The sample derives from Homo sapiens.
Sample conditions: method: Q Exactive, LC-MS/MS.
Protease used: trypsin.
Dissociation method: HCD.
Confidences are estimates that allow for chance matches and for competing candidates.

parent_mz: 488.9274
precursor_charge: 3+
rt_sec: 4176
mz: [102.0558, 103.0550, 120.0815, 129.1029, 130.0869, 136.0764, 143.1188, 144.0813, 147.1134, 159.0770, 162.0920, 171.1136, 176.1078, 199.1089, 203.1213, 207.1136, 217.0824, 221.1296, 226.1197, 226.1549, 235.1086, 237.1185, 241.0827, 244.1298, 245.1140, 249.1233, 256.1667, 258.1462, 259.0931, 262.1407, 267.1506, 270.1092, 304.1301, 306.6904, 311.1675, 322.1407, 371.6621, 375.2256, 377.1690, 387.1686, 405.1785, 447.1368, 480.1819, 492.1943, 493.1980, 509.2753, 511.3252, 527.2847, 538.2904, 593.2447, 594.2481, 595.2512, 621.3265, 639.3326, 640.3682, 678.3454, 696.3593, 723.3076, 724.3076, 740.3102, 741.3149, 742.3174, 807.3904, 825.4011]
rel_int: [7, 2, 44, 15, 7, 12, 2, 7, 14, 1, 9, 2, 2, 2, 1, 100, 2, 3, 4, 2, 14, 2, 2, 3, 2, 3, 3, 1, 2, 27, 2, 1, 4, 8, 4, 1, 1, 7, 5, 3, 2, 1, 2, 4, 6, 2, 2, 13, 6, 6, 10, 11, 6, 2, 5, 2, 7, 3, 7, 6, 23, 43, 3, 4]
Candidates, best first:
1) TPKEAIEGTYIDK: near certain, 99%
Modified residues: none; Formula: C65H105N15O23; Monoisotopic mass: 1463.7508 Da; Matched intensity: 31%; Bond coverage: 9 of 12; From protein: Small ribosomal subunit protein uS17 (RPS11, P62280); Neutral mass: 1463.760 Da; Stretches of unproven order: T1-P2, K3-A5
Peak identities: imm(E) at 102.06 | y1-H2O at 129.10 | y1-NH3 at 130.09 | imm(Y) at 136.08 | y1 at 147.11 | a2 at 171.11 | b2 at 199.11 | y2-H2O at 244.13 | y2-NH3 at 245.11 | y2 at 262.14 | internal GTY-H2O at 304.13 | y5-H2O++ at 311.17 | internal GTY at 322.14 | y3 at 375.23 | b5-H2O at 509.28 | b5 at 527.28 | y4 at 538.29 | y5-H2O at 621.33 | y5 at 639.33 | b6 at 640.37 | y6-H2O at 678.35 | y6 at 696.36 | y7-H2O at 807.39 | y7 at 825.40